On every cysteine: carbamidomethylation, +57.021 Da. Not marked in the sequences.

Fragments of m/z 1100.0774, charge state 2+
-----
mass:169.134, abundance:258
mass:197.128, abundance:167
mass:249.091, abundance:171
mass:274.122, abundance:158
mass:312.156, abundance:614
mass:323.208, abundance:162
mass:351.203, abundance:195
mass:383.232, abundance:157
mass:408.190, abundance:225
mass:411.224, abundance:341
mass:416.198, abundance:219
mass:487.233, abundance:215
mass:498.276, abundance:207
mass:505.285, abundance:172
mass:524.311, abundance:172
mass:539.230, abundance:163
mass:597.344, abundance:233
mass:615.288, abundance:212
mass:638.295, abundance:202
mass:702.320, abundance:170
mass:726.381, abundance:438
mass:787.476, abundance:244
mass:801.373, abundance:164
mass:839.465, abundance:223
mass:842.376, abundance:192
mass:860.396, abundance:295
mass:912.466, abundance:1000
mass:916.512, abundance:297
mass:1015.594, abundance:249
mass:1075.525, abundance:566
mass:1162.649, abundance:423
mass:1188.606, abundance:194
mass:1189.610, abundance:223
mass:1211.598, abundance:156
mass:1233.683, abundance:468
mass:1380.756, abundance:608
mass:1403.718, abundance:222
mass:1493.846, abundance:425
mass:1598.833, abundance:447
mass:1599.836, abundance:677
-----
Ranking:
* M(ox)TENTLLFAFVEGTLAQAVK, 90%
Chemical formula: C99H159N23O31S; Theoretical neutral mass: 2198.1293 Da; Cleavages seen: 8 of 19; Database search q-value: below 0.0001; Protein: Midasin (MDN1, Q9NU22); Residues: 809-828; Organism: Homo sapiens; Precursor neutral mass: 2198.140 Da; Stretches of unproven order: M1-T2, E3-L6, G13-K20
Ion assignments: b2 = 249.09, y8 = 787.48, b7-H2O = 801.37, y9 = 916.51, y10 = 1015.59, y11 = 1162.65, y12 = 1233.68, y13 = 1380.76, y14 = 1493.85

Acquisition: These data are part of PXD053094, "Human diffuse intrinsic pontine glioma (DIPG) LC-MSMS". Taxon: Homo sapiens. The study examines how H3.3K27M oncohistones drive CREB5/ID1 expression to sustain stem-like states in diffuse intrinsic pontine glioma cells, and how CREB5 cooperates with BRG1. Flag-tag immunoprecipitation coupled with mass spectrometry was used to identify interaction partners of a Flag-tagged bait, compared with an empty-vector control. Sample details: material: anti-Flag immunoprecipitate from whole-cell lysate; extract: Flag affinity pull-down, SDS-PAGE gel bands. The proteins underwent trypsin digestion. Instrument: Q Exactive HF; fragmentation: HCD.